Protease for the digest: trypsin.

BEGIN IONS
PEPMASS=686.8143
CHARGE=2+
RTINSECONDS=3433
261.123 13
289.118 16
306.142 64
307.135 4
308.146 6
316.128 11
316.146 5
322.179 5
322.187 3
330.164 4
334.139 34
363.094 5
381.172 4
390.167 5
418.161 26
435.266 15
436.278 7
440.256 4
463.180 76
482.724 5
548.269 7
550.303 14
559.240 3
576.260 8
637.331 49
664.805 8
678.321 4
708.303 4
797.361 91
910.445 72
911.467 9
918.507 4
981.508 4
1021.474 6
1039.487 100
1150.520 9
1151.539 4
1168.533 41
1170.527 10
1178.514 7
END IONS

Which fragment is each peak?
- 322.19: y_2 +FR
- 435.27: y_3 +L
- 550.30: y_4 +D
- 637.33: y_5 +S
- 797.36: y_6 +C[+57.0215]
- 910.45: y_7 +L
- 1039.49: y_8 +E
- 1168.53: y_9 +E
- 334.14: b_2 +[+57.0215]-FE
- 463.18: b_3 +E
- 576.26: b_4 +L
- 1021.47: y_8-H2O
- 1150.52: y_9-H2O
- 316.13: b_2-H2O
- 306.14: a_2
- 548.27: a_4

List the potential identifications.
[+57.0215]-FEELC[+57.0215]SDLFR (prob. 85%)

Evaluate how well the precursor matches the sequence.
Calc. m/z 686.8137, error +0.8 ppm.

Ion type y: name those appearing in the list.
y2, y3, y4, y5, y6, y7, y8 and y9.

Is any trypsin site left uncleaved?
Missed sites: 0.

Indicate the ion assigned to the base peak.
The peak at m/z 1039.487 is y_8: the last 8 residues (ELCSDLFR), charge 1+.